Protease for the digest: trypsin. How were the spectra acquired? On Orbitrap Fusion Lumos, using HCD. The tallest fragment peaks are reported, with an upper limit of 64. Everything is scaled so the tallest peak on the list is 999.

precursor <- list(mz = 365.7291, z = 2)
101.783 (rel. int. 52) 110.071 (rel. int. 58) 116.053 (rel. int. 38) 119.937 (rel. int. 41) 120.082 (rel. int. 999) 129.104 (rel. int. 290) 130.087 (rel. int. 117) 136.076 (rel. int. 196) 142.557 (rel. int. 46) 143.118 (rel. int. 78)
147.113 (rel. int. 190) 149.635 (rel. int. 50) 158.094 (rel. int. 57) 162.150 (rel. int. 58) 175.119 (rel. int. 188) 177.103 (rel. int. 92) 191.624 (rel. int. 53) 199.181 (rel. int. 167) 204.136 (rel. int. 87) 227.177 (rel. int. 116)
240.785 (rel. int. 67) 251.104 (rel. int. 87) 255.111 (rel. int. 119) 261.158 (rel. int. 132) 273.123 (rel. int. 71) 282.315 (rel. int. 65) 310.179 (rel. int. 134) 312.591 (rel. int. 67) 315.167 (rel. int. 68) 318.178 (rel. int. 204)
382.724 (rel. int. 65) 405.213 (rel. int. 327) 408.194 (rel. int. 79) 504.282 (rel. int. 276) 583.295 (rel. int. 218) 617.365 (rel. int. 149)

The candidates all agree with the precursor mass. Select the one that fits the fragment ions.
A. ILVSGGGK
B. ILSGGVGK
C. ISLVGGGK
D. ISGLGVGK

A: ILVSGGGK. Series b and y, matched ions: 8 for A, 5 for B, 5 for C and 3 for D.

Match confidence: secure, 99%
What each peak is: 405.213 y5, 129.104 y1-H2O, 504.282 y6, 318.178 y4, 147.113 y1, 199.181 a2, 617.365 y7, 261.158 y3, 130.087 y1-NH3, 227.177 b2, 204.136 y2